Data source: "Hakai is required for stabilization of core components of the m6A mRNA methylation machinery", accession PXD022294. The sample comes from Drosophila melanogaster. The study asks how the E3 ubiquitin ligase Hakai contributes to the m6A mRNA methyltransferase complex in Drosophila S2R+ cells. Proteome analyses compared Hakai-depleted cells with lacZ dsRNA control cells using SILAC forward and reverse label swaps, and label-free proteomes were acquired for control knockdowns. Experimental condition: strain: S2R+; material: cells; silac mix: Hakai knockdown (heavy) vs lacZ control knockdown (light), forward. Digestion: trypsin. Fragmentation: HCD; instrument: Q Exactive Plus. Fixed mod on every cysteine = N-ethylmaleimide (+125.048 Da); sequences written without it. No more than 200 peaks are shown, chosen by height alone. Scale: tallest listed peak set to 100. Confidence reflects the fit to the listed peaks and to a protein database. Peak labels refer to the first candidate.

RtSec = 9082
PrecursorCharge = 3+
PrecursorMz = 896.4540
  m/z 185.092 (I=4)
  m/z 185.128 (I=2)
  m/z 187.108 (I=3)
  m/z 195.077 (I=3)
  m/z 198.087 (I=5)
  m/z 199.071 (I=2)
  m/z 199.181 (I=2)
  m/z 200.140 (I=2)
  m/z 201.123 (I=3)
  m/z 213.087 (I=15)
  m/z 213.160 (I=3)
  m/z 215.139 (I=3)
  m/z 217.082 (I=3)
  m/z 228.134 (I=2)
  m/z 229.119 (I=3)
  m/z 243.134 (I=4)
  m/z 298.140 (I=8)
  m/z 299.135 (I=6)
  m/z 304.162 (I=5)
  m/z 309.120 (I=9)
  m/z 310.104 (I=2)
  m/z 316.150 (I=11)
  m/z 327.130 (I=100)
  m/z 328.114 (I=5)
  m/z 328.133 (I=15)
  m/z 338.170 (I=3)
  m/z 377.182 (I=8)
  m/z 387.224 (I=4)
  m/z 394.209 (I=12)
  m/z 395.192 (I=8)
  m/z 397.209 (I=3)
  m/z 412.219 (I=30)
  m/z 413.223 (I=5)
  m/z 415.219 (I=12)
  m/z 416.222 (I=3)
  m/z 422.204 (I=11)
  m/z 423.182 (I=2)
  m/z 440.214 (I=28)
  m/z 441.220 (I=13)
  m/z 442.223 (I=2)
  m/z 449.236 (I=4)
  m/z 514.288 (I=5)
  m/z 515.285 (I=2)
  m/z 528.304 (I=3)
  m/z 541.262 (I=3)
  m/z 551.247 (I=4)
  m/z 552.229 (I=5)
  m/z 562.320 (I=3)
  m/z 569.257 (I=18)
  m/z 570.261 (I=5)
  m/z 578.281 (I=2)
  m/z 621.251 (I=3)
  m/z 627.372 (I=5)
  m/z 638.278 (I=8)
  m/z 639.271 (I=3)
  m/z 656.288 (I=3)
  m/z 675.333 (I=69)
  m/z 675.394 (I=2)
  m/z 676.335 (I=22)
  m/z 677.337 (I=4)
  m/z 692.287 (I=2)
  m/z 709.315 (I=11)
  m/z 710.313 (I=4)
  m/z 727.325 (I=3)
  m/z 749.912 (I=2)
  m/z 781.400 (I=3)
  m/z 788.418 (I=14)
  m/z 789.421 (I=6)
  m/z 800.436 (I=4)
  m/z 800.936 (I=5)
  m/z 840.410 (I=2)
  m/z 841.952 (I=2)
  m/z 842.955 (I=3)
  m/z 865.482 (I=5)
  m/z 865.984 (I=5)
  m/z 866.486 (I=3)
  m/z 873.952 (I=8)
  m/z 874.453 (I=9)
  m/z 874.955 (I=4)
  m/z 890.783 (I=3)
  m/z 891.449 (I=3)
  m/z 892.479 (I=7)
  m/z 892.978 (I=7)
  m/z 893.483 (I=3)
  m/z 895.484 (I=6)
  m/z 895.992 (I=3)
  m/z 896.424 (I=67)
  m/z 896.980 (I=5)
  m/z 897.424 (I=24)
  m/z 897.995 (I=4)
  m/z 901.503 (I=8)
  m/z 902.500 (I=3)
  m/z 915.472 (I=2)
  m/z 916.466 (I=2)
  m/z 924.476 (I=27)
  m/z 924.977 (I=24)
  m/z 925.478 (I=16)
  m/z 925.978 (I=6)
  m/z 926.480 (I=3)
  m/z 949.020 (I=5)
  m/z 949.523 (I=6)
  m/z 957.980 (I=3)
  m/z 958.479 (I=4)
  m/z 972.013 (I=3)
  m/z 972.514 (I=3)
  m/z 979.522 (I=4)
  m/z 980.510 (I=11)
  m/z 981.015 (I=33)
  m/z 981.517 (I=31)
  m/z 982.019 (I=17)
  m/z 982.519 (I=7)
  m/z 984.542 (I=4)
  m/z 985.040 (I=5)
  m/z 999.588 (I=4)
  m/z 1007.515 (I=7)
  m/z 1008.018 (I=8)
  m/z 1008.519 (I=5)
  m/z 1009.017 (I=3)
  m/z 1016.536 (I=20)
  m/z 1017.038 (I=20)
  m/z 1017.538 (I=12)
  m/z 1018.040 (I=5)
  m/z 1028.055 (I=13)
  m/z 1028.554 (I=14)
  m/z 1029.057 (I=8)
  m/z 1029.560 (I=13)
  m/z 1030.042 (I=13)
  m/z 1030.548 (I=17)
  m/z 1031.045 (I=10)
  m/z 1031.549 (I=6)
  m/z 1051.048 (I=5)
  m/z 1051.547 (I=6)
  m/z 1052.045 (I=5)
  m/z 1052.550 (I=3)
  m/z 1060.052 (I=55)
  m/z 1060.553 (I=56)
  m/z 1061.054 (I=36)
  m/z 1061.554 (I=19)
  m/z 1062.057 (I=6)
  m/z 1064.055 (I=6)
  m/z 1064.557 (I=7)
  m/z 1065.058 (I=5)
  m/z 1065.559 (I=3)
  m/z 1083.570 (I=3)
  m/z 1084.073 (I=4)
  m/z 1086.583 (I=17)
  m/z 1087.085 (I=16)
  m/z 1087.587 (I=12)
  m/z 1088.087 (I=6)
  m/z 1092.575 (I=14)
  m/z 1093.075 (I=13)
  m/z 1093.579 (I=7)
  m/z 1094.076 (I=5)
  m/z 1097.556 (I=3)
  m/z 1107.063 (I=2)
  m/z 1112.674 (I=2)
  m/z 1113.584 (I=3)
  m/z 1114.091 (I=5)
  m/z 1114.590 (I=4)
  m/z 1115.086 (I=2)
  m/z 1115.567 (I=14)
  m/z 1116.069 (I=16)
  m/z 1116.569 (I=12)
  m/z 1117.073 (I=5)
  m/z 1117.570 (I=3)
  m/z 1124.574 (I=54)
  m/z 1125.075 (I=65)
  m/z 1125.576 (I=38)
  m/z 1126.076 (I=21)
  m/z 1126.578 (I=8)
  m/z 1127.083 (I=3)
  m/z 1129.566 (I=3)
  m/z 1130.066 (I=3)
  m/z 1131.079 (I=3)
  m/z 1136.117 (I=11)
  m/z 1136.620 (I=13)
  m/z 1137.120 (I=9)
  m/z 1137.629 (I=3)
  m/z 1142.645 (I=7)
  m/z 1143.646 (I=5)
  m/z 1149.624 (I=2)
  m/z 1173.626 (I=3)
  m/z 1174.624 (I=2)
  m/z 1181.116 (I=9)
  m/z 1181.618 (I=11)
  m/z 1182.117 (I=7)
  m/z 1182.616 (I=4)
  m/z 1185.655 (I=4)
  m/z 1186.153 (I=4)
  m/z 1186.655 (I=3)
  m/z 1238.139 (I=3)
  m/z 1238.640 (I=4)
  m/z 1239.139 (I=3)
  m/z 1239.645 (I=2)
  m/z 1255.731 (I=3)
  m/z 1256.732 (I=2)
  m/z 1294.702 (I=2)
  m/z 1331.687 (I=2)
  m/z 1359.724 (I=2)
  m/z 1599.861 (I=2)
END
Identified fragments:
ion	m/z
y2	304.162
y4	578.281
y5	675.333
y5^2	338.170
y6	788.418
y7	901.503
y8^2	515.285
y9	1142.645
y10	1255.731
y12^2	749.912
y13	1599.861
y13^2	800.436
y14^2	873.952
y15^2	924.476
y16^2	981.015
y17^2	1016.536
y18^2	1060.052
y19^2	1124.574
y20^2	1181.116
y21^2	1238.139
b2	213.087
b3	327.130
b4	440.214
b5	569.257
b6	656.288
b7	727.325
b8	840.410
y14-CH4SO^2	841.952
y15-CH4SO^2	892.479
y15-H2O^2	915.472
y16-CH4SO^2	949.020
y16-H2O^2	972.013
y17-CH4SO^2	984.542
y18-CH4SO^2	1028.055
y18-H2O^2	1051.048
y19-CH4SO^2	1092.575
b2-H2O	195.077
b3-H2O	309.120
b3-NH3	310.104
b4-H2O	422.204
b5-H2O	551.247
b5-NH3	552.229
b6-H2O	638.278
b7-H2O	709.315
b20-NH3^2	1115.567
a2	185.092
a3	299.135
a4	412.219
a5	541.262
p-NH3^3	890.783
internal AL	185.128
internal ES-H2O	199.071
internal NI-CO	200.140
internal LT	215.139
internal ES	217.082
internal NI	228.134
internal IE	243.134
b3 13C	328.133
a4 13C	413.223
b4 13C	441.220
b4 13C2	442.223
b5 13C	570.261
y5 13C	676.335
y5 13C2	677.337
b7-H2O 13C	710.313
y6 13C	789.421
y13^2 13C	800.936
y14^2 13C	874.453
y14^2 13C2	874.955
y15-CH4SO^2 13C	892.978
y15-CH4SO^2 13C2	893.483
y7 13C	902.500
y15^2 13C	924.977
y15^2 13C2	925.478
y15^2 13C3	925.978
y16-CH4SO^2 13C	949.523
y16-H2O^2 13C	972.514
y16^2 13C	981.517
y16^2 13C2	982.019
y16^2 13C3	982.519
y17-CH4SO^2 13C	985.040
y17^2 13C	1017.038
y17^2 13C2	1017.538
y17^2 13C3	1018.040
y18-CH4SO^2 13C	1028.554
y18-CH4SO^2 13C2	1029.057
y18-CH4SO^2 13C3	1029.560
y18-H2O^2 13C	1051.547
y18-H2O^2 13C2	1052.045
y18-H2O^2 13C3	1052.550
y18^2 13C	1060.553
y18^2 13C2	1061.054
y18^2 13C3	1061.554
y19-CH4SO^2 13C	1093.075
y19-CH4SO^2 13C2	1093.579
y19-CH4SO^2 13C3	1094.076
b20-NH3^2 13C	1116.069
b20-NH3^2 13C2	1116.569
b20-NH3^2 13C3	1117.073
y19^2 13C	1125.075
y19^2 13C2	1125.576
y19^2 13C3	1126.076
y9 13C	1143.646
y20^2 13C	1181.618
y20^2 13C2	1182.117
y20^2 13C3	1182.616
y21^2 13C	1238.640
y21^2 13C2	1239.139
y21^2 13C3	1239.645
y10 13C	1256.732
Best candidate: (+26)-EGNIESALTM(ox)TNELLQLLPHHER - fairly high, 85%; or something unlisted - very low, 15%
Cleavages seen: 18 of 22 | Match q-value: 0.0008 | Source protein: procollagen-proline 4-dioxygenase (PH4alphaEFB, Q9VA69) | Taxon: Drosophila melanogaster | Measured neutral mass: 2686.340 Da | Order not shown by the fragments: E1-G2, N12-E13, E22-R23